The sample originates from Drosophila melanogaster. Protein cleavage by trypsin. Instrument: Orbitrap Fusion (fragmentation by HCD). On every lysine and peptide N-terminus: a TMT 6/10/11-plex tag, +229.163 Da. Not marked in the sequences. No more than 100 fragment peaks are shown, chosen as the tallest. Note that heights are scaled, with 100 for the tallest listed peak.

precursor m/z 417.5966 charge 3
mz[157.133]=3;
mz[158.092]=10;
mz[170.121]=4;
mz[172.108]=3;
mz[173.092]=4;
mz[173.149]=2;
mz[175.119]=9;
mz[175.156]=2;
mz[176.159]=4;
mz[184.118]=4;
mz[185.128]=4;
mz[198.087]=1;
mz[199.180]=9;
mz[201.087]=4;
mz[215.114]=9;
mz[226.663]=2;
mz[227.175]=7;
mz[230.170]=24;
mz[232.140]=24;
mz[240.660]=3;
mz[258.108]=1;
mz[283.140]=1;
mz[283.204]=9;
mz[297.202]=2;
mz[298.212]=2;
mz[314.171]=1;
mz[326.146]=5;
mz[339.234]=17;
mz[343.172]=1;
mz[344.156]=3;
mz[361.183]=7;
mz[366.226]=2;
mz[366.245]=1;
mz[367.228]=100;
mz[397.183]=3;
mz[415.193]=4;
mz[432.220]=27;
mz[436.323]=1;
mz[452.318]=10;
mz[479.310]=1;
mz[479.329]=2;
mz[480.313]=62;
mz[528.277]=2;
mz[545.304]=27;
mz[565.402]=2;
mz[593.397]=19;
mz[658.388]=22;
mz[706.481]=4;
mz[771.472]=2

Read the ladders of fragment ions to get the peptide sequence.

The precursor, m/z 417.5966 with charge state 3+, has neutral mass 1249.768 Da.

The y-ion series, read from the C-terminus, with a start of 19.018 (water plus a proton):
y1 175.119: +156.101 = R
y2 232.140: +57.021 = G
y3 361.183: +129.043 = E
y4 432.220: +71.037 = A
y5 545.304: +113.084 = L/I
y6 658.388: +113.084 = L/I
y7 771.472: +113.084 = L/I
Spacing between the final y ion and MH+: 479.30 = possibly H + L/I, after taking off the terminal +229.16 (order not shown)

b ladder (N-terminus first), start = proton (1.007):
b1 367.228: +366.221 = H with the terminal +229.16
b2 480.313: +113.085 = L/I
b3 593.397: +113.084 = L/I
b4 706.481: +113.084 = L/I

The matching sequence is HIILLAEGR, which has a calculated mass of 1249.771 Da. These steps cannot tell L from I.

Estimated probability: 99%
Fragment matches:
b1: 367.228
b2: 480.313
y5: 545.304
y4: 432.220
whole tag: 230.170
y2: 232.140
y6: 658.388
b3: 593.397
a1: 339.234
y1-NH3: 158.092
a2: 452.318
y2-NH3: 215.114
y1: 175.119
int. II-CO: 199.180
y3: 361.183
int. II: 227.175
b1²⁺: 184.118
int. LA: 185.128
int. AE-CO: 173.092
y4-NH3: 415.193
int. AE: 201.087
b4: 706.481
y3-NH3: 344.156
int. LA-CO: 157.133
b2²⁺: 240.660
y7: 771.472
a3: 565.402
int. LLA: 298.212
y5-NH3: 528.277
b3²⁺: 297.202
int. LAE: 314.171
int. AEG: 258.108
y3-H2O: 343.172